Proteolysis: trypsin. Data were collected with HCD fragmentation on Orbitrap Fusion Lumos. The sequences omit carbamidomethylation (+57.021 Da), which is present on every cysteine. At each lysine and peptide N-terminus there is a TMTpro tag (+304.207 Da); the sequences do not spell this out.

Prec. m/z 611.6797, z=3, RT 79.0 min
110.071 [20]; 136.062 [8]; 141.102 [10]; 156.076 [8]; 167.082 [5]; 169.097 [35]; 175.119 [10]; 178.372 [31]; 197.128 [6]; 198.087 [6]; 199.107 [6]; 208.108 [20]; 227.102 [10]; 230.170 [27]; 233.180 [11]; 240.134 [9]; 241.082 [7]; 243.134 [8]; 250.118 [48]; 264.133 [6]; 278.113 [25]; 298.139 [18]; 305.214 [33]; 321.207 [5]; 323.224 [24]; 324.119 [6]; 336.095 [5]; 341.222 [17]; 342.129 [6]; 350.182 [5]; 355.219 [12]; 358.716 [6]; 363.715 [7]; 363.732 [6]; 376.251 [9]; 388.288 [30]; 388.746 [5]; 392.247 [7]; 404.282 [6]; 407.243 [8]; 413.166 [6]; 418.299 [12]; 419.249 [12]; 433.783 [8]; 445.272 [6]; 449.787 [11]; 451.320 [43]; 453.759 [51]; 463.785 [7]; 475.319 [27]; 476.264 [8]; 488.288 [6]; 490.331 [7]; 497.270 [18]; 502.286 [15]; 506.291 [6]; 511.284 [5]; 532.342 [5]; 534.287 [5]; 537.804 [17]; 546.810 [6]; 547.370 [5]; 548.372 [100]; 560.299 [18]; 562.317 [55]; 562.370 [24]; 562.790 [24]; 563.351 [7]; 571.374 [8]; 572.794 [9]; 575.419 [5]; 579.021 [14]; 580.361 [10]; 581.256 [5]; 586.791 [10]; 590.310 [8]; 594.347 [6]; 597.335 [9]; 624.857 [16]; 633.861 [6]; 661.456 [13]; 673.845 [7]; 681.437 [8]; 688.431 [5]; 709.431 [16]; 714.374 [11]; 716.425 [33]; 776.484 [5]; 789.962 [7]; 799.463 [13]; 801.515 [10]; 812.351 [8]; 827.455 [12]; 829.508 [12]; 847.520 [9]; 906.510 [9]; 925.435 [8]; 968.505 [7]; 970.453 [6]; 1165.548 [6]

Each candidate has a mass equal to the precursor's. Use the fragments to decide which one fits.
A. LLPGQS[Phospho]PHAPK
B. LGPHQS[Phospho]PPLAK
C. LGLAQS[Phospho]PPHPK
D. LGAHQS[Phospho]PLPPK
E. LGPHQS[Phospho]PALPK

The peptide is LGPHQS[Phospho]PALPK (E).

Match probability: 99%
Peak assignments:
ion	m/z
imm(H)	110.071
cleaved tag	305.214
S[Phospho]PA internal	336.095
b4++	355.219
b1	418.299
b5++	419.249
y6-H3PO4++	449.787
y1	451.320
b6-H3PO4++	453.759
b2	475.319
b7-H3PO4++	502.286
b8-H3PO4++	537.804
y2	548.372
parent-H3PO4+++	579.021
b8++	586.791
b9-H3PO4++	594.347
y3	661.456
a4	681.437
b4	709.431
b6-H3PO4	906.510